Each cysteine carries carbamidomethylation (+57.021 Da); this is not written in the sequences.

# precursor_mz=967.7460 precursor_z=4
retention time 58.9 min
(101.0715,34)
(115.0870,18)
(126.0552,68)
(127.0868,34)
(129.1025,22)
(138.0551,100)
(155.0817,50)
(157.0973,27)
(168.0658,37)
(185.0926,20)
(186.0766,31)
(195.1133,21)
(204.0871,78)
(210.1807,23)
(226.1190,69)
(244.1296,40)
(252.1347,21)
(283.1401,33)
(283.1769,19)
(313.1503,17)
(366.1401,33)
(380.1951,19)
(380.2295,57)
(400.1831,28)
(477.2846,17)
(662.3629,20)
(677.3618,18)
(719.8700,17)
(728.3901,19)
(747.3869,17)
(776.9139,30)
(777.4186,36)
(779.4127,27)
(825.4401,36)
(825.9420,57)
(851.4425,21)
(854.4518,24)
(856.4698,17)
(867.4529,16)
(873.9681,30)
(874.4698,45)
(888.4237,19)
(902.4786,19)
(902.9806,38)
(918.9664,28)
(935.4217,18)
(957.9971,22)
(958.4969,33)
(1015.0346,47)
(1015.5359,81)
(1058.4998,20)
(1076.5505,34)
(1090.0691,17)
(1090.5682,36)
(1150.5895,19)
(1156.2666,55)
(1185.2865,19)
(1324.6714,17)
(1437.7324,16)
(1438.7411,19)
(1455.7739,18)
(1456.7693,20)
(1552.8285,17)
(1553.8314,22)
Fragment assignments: 252.1347: y5++, 851.4425: y9, 1076.5505: y11, 1455.7739: y15, 728.3901: y15++, 1552.8285: y16, 776.9139: y16++, 825.4401: y17++, 873.9681: y18++, 902.4786: y19++, 1015.0346: y21++, 1156.2666: y36+++, 1185.2865: y37+++, 129.1025: y1-H2O, 244.1296: y2-NH3, 1438.7411: y15-NH3, 719.8700: y15-NH3++, 957.9971: y20-NH3++, 283.1401: internal-PQG, 283.1769: internal-PGK, 380.1951: internal-PQGP, 380.2295: internal-PPGK, 477.2846: internal-PPGKP, 101.0715: imm(Q), 777.4186: y16++ isotope, 825.9420: y17++ isotope, 874.4698: y18++ isotope, 902.9806: y19++ isotope, 958.4969: y20-NH3++ isotope, 1015.5359: y21++ isotope, 1456.7693: y15 isotope, 1553.8314: y16 isotope
Possible identities:
1. SARSPPGKPQGPPPQGGN[+0.9840]QPQGPPPPPGKPQGPPPQGGNK, 25%
2. SARSPPGKPQGPPPQGGNQ[+0.9840]PQGPPPPPGKPQGPPPQGGNK, 15%
3. SARSPPGKPQ[+0.9840]GPPPQGGNQPQGPPPPPGKPQGPPPQGGNK, 15%
4. SARSPPGKPQGPPPQ[+0.9840]GGNQPQGPPPPPGKPQGPPPQGGNK, 15%
Too few site-determining ions to place the modification firmly.

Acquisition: The material is from Homo sapiens. Sample details: material: stimulated saliva; extract: LysC and trypsin digest; method: nano-LC C18 reversed phase, Q Exactive HF, top12 DDA HCD. The method of fragmentation was HCD.